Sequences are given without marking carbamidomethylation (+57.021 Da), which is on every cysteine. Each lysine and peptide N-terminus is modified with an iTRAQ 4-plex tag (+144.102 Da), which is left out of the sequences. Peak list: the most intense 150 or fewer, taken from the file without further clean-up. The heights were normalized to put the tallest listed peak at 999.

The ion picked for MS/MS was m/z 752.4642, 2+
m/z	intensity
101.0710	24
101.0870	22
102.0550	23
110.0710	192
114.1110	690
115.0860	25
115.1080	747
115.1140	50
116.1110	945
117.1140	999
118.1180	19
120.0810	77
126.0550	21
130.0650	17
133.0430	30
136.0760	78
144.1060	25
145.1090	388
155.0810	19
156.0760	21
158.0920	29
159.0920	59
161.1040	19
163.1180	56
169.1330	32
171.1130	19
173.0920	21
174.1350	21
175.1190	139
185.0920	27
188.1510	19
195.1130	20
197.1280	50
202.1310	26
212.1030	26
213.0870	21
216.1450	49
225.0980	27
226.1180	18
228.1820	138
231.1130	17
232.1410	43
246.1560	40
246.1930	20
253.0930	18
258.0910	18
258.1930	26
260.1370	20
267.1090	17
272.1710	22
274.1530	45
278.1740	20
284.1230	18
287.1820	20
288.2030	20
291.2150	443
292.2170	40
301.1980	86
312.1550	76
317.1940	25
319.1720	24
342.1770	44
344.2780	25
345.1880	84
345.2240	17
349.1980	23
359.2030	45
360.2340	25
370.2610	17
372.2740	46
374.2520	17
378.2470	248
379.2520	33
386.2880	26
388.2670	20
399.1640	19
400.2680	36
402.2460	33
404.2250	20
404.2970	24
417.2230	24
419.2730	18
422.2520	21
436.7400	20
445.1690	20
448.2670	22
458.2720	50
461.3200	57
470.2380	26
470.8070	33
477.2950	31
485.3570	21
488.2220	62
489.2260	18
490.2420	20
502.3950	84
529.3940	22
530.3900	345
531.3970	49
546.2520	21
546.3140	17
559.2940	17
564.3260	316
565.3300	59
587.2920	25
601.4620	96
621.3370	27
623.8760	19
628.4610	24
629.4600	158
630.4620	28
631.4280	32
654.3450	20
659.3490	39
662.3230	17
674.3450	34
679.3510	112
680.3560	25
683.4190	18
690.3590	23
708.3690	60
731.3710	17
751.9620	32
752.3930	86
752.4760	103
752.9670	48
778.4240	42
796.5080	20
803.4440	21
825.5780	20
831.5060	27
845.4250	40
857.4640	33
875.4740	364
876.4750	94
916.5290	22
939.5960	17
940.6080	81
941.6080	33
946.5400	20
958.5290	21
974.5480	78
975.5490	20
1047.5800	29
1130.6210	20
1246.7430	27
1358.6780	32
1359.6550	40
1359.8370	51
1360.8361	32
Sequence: IKVPVDWSK 99%
Elemental formula: C63[13C]9H118N15[15N]3O16
Monoisotopic mass: 1502.9186 Da
Error: -3.2 ppm
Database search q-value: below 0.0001
Protein: Plastin-3 (Pls3, Q99K51)
Protein positions: 436-444
Species: Mus musculus
Measured neutral mass: 1502.914 Da
Peak labels: 117.1140 reporter ion; 116.1110 reporter ion; 115.1080 reporter ion; 114.1110 reporter ion; 291.2150 y1; 145.1090 intact tag; 875.4740 y6; 530.3900 b2; 564.3260 y3; 378.2470 y2; 629.4600 b3; 679.3510 y4; 601.4620 a3; 876.4750 y6 isotope; 502.3950 a2; 940.6080 b6; 974.5480 y7; 312.1550 PVD internal; 159.0920 imm W; 565.3300 y3 isotope; 197.1280 VP internal; 115.1140 reporter ion; 531.3970 b2 isotope; 372.2740 KV internal; 778.4240 y5; 292.2170 y1 isotope; 470.8070 b6^2; 857.4640 y6-H2O; 379.2520 y2 isotope; 941.6080 b6 isotope; 169.1330 VP-CO internal; 630.4620 b3 isotope; 1246.7430 y8; 258.1930 b1; 360.2340 y2-H2O; 680.3560 y4 isotope; 344.2780 KV-CO internal; 825.5780 b5; 975.5490 y7 isotope; 118.1180 reporter ion isotope; 623.8760 y8^2; 546.3140 y3-H2O; 662.3230 y4-NH3

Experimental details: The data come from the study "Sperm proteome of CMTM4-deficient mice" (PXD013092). Derived from Mus musculus. Sample details: material: sperm; itraq mix: Cmtm4 knockout and wild type. Proteolysis: trypsin. Analysis was carried out on Q Exactive.